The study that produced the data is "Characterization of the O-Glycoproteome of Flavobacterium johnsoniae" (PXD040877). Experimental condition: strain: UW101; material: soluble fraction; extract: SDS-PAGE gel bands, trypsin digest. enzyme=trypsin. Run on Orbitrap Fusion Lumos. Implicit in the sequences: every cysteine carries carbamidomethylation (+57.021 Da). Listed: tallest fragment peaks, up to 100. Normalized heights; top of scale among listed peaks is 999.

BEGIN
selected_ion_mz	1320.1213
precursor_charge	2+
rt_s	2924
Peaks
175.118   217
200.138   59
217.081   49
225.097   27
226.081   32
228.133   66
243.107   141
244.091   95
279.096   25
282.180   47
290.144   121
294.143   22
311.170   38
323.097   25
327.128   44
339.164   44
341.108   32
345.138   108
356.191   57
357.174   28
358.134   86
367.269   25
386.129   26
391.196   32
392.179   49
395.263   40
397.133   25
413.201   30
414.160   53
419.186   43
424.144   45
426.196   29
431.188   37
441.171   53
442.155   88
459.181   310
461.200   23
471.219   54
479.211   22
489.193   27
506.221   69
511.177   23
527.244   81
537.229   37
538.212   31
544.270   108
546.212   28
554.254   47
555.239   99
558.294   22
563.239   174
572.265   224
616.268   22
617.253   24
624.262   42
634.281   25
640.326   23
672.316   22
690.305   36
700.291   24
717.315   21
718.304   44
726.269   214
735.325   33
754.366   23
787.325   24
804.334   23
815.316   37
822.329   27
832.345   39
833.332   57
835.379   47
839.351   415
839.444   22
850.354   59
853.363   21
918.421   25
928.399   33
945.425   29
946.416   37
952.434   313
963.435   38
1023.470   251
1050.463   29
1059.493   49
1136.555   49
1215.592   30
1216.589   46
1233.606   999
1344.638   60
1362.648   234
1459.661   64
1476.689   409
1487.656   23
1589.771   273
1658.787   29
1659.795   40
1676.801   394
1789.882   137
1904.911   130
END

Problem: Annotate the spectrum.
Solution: y1 = 175.118, y2 = 290.144, y3 = 419.186, y4 = 506.221, y5 = 563.239, y6 = 726.269, y7 = 839.351, y8 = 952.434, y9 = 1023.470, y10 = 1136.555, y11 = 1233.606, y12 = 1362.648, y13 = 1476.689, y14 = 1589.771, y15 = 1676.801, y16 = 1789.882, y17 = 1904.911, b2 = 217.081, b3 = 345.138, b4 = 459.181, b5 = 572.265, b6 = 735.325, b7 = 850.354, b8 = 963.435, b9 = 1050.463, y4-NH3 = 489.193, y5-NH3 = 546.212, y7-NH3 = 822.329, y11-H2O = 1215.592, y11-NH3 = 1216.589, y12-H2O = 1344.638, y13-NH3 = 1459.661, y15-H2O = 1658.787, b3-H2O = 327.128, b4-H2O = 441.171, b4-NH3 = 442.155, b5-H2O = 554.254, b5-NH3 = 555.239, b6-H2O = 717.315, b6-NH3 = 718.304, b7-H2O = 832.345, b7-NH3 = 833.332, b8-H2O = 945.425, b8-NH3 = 946.416, a4 = 431.188, a5 = 544.270, internal NI-CO = 200.138, internal NI = 228.133, internal QN = 243.107, internal DQ = 244.091, internal YD = 279.096, internal PLA = 282.180, internal LNE-H2O = 339.164, internal QNI = 356.191, internal LNE = 357.174, internal DQN = 358.134, internal NIY = 391.196, internal IYD = 392.179, internal PLAI = 395.263, internal DQNI = 471.219, internal YDLS = 479.211, y15-H2O 13C = 1659.795

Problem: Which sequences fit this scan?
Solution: TDQNIYDLSLNEPLAIIM[Dioxidation]GSEDR (0.90)

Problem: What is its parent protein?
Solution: RNA methyltransferase, TrmH family, group 3 (Fjoh_0406, A5FMX4), residues 179 to 201.

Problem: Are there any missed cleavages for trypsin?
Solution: None present.